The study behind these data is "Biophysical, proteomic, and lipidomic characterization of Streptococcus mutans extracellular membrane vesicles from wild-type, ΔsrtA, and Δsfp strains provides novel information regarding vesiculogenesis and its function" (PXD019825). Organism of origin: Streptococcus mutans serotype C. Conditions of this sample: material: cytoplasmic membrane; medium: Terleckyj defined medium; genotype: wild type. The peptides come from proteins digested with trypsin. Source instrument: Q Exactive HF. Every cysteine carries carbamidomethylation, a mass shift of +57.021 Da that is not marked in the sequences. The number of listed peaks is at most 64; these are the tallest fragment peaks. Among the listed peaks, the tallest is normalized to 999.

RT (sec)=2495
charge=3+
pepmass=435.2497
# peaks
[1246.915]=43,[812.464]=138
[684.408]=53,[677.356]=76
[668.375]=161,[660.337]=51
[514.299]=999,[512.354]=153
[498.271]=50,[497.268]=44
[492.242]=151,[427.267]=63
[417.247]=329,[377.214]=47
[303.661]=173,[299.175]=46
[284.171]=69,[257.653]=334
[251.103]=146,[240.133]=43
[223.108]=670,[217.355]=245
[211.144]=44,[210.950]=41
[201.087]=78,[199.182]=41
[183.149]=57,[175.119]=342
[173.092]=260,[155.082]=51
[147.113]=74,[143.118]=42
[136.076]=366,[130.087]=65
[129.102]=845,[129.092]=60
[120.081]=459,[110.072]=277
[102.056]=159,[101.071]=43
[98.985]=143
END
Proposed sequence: SYLKQGLPLER (0.99)
Calculated monoisotopic mass: 1302.7296 Da | Cleavages seen: 7 of 10 | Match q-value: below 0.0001 | Protein: Alpha-1,4 glucan phosphorylase (IGS65_001035, A0AAX1K3M9) | Taxon: Streptococcus mutans | Measured neutral mass: 1302.727 Da | Order not fixed by the main ion series: S1-Y2, L3-K4, L9-E10
Ion assignments: {"101.071": "imm Q", "102.056": "imm E", "136.076": "imm Y", "175.119": "y1", "183.149": "internal-LP-CO", "211.144": "internal-LP", "223.108": "a2", "251.103": "b2", "257.653": "y4^2", "417.247": "y3", "427.267": "internal-LKQG", "497.268": "y4-NH3", "514.299": "y4", "660.337": "b6-NH3", "677.356": "b6", "684.408": "y6", "812.464": "y7"}